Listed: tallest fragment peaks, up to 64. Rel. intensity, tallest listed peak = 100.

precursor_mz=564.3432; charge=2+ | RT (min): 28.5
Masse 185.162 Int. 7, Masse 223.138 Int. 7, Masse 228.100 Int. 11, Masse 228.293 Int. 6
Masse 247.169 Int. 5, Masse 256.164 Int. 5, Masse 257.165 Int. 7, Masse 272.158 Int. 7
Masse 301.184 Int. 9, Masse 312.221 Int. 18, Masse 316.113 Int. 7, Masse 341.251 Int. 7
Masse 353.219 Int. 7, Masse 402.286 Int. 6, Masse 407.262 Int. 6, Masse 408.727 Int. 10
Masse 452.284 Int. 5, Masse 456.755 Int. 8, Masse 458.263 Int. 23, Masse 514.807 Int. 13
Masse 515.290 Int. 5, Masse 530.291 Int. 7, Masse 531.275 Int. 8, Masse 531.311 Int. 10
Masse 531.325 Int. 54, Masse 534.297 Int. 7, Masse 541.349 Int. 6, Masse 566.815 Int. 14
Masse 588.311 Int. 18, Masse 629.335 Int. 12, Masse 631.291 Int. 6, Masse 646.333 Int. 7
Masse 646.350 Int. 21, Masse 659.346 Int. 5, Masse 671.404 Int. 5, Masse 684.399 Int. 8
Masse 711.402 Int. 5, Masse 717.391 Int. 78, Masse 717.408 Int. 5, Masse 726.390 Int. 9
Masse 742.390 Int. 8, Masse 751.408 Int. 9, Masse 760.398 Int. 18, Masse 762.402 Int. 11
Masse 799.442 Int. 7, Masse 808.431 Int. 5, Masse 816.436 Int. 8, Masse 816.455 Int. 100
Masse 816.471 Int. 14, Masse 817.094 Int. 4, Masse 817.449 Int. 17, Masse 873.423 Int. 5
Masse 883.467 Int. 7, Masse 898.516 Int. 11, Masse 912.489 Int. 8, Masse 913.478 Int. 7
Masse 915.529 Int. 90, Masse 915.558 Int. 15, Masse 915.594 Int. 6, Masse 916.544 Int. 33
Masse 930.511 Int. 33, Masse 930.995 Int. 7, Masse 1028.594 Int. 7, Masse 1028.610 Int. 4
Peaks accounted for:
402.286,y(3) +VKR
531.325,y(4) +E
646.350,y(5) +D
717.391,y(6) +A
816.455,y(7) +V
408.727,y(7)++
915.529,y(8) +V
458.263,y(8)++
1028.610,y(9) +L
514.807,y(9)++
726.390,b(7)
629.335,y(5)-NH3
799.442,y(7)-NH3
898.516,y(8)-NH3
185.162,a(2)
316.113,int. ADE
Peptide: VLVVADEVKR
ID confidence: 99%
Other contenders: n/a
Modifications: none
Chemical formula: C50H90N14O15
Calculated mass: 1126.6710 Da
Precursor mass error: +0.7 ppm
Intensity explained: 50%
Protein: Acetate--CoA ligase (NEF87_005086, A0ABY6HZQ2)
Order not shown by the fragments: V8-R10

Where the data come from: The sample is from Candidatus Lokiarchaeum ossiferum. Recorded for this sample: material: formaldehyde-crosslinked cell lysate; treatment: anti-Lokiactin antibody pull-down; extract: immunoprecipitation, on-bead digest. Digestion: trypsin. Source instrument: timsTOF HT.